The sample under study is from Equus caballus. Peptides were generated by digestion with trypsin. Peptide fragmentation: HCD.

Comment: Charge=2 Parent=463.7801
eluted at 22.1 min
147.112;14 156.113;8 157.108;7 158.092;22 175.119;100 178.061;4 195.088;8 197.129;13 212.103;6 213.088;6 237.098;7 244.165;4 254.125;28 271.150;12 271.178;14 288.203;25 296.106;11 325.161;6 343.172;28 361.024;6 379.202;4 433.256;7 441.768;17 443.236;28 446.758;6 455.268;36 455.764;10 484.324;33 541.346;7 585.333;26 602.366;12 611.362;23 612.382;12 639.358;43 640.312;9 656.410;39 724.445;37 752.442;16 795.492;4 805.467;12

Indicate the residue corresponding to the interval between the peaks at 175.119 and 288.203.
The residue matching the gap of 113.084 is leucine or isoleucine (L/I), residue mass 113.084.

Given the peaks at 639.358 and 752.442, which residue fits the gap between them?
They sit 113.084 apart, and that matches leucine or isoleucine (L/I) (residue mass 113.084).

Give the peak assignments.
y1 +R 175.119; y2 +L 288.203; y4 +PV 484.324; y6 +AT 656.410; b2 +NR 271.150; b4 +AT 443.236; b6 +PV 639.358; b7 +L 752.442; y1-H2O 157.108; y1-NH3 158.092; y2-NH3 271.178; b2-NH3 254.125; b3-NH3 325.161; a6 611.362; a7 724.445; p-NH3^2 455.268; PV internal 197.129

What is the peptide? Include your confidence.
NRATPVLR (prob. 95%)

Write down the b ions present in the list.
b2, b4, b6 and b7.

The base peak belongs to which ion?
The ion at m/z 175.119 is y1, corresponding to the last residue (R), charge 1+.